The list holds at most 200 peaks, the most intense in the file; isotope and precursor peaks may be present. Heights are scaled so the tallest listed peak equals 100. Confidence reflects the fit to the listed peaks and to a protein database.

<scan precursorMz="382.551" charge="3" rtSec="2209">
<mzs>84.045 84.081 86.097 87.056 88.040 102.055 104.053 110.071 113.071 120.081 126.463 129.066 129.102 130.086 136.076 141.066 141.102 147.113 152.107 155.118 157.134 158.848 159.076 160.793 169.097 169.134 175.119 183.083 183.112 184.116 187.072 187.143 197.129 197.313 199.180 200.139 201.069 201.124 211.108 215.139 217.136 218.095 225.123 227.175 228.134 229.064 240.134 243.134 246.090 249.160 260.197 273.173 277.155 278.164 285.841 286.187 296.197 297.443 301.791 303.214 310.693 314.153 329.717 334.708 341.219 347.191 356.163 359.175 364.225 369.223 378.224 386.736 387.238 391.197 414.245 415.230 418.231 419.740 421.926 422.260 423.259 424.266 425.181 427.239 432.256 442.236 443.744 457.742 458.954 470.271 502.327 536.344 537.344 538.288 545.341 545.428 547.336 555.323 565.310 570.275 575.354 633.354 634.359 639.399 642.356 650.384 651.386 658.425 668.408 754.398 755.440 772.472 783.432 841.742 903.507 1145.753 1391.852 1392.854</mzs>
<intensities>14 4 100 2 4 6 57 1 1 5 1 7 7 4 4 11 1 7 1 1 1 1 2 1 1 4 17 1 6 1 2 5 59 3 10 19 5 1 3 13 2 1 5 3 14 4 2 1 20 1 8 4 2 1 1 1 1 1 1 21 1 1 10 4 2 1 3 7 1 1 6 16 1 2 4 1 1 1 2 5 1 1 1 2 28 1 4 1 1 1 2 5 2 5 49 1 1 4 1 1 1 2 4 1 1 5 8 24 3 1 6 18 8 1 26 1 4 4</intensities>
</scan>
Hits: {"ELMNLIEKR": 0.99}
PTMs: none; Elemental formula: C49H88N14O15S; Calculated mass: 1144.6274 Da; Explained intensity: 66%; Cleavages seen: 7 of 8; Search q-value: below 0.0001; Protein match: Probable 26S proteasome regulatory subunit p27 (SMACR_04845, A0A8S8ZVB1); Position in protein: 92-100; Organism: Sordaria macrospora; Observed mass: 1144.631 Da; Residues whose order the peaks leave open: E1-L2
Identified fragments:
ion	m/z
L/I immonium	86.10
M immonium	104.05
y4	545.34
y3	432.26
y7	903.51
y5	658.43
y2	303.21
int(MN)	246.09
int(NL-28)	200.14
y6	772.47
y1	175.12
y6^2+	386.74
int(NL)	228.13
E-18 immonium	84.05
a2	215.14
y5^2+	329.72
int(LI-28)	199.18
int(LMN)	359.18
a1	102.06
y6-17	755.44
y6-17^2+	378.22
b2-18	225.12
K-17 immonium	84.08
y4^2+	273.17
y3-18	414.25
y7-17^2+	443.74
int(LI)	227.18
b3-18	356.16
N immonium	87.06
int(NLI)	341.22
y3-17	415.23
b2	243.13
y6^2+ M+1	387.24
y2-17	286.19
int(MN-28)	218.10

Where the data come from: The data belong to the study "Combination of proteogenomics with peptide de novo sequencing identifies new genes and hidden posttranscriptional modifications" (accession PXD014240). Sample species: Sordaria macrospora. Recorded for this sample: strain: R19027 (wild type); genotype: wild type; genome: PRJNA391581; material: mycelium; time: 7 days; medium: BMM liquid medium; method: trypsin digestion, pH 8. Digestion protease: trypsin.